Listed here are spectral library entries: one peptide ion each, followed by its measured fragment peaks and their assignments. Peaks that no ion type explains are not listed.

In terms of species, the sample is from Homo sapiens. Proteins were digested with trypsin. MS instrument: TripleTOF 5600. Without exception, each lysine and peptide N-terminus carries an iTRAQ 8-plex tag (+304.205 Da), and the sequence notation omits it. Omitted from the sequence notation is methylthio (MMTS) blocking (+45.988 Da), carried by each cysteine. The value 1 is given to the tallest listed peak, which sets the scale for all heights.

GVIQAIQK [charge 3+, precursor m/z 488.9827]
1. 101.07,0.065 [imm(Q)]
2. 172.11,0.023 [internal QA-CO]
3. 200.10,0.024 [internal QA]
4. 242.15,0.088 [internal IQ]
5. 305.21,0.100 [intact tag]
6. 362.23,0.619 [b1]
7. 433.31,0.293 [a2]
8. 451.32,0.458 [y1]
9. 461.30,1.000 [b2]
10. 546.39,0.040 [a3]
11. 561.37,0.091 [y2-H2O]
12. 562.35,0.360 [y2-NH3]
13. 574.39,0.056 [b3]
14. 579.38,0.246 [y2]
15. 674.45,0.042 [y3-H2O]
16. 675.43,0.022 [y3-NH3]
17. 692.46,0.053 [y3]
18. 702.45,0.296 [b4]
19. 745.49,0.023 [y4-H2O]
20. 763.50,0.028 [y4]
21. 773.48,0.241 [b5]
22. 886.57,0.020 [b6]
Probability: 0.99

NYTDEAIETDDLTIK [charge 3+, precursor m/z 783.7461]
1. 136.07,0.082 [imm(Y)]
2. 217.08,0.068 [internal TD]
3. 332.11,0.192 [internal TDD]
4. 419.26,0.424 [b1]
5. 451.32,1.000 [y1]
6. 564.40,0.480 [y2]
7. 582.31,0.191 [b2]
8. 665.46,0.387 [y3]
9. 778.54,0.055 [y4]
10. 927.43,0.237 [b5]
11. 998.48,0.724 [b6]
12. 1091.62,0.027 [y7-H2O]
13. 1109.64,0.082 [y7]
14. 1111.57,0.196 [b7]
15. 1240.61,0.083 [b8]
16. 1571.72,0.041 [b11]
Probability: 0.99